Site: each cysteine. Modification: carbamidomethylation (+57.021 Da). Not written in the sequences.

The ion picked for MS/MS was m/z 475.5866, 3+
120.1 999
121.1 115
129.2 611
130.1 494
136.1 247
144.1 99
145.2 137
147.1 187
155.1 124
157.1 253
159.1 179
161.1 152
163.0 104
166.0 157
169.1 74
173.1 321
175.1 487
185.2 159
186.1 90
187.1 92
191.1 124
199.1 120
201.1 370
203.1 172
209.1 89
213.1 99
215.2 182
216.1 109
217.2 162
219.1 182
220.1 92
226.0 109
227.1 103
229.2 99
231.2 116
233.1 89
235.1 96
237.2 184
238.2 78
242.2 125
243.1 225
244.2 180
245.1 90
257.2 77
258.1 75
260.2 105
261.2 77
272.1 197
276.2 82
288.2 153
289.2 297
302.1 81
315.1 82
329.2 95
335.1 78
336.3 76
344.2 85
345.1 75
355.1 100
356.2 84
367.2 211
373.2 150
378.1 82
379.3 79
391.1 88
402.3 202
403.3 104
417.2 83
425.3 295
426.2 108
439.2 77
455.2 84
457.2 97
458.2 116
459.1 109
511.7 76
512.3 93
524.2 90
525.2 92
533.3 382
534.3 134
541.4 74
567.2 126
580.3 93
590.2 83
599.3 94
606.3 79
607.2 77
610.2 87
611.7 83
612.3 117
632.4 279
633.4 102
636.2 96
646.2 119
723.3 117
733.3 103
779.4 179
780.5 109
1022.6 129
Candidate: TTAENEFVMLK[Methyl]K, probability 0.90
Elemental formula: C63H105N15O20S
Calculated monoisotopic mass: 1423.7381 Da
Error: -0.1 ppm
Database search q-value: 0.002
Taxon: Homo sapiens
Order taken from the database: A3-E4, N5-E6
Ions assigned: 120.1 F immonium, 129.2 y1-H2O, 175.1 a2, 533.3 y4, 289.2 y2, 632.4 y5, 402.3 y3, 272.1 y2-NH3, 147.1 y1, 779.4 y6, 203.1 b2, 534.3 y4 13C, 1022.6 y8, 646.2 b6, 780.5 y6 13C, 633.4 y5 13C, 611.7 y10++, 511.7 y8++

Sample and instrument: This one is from Homo sapiens. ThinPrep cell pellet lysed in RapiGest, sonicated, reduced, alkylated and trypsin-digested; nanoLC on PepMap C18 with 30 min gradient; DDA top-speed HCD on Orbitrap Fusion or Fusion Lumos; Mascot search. Protein cleavage by trypsin. Expect fragment mass errors of up to 0.5 m/z.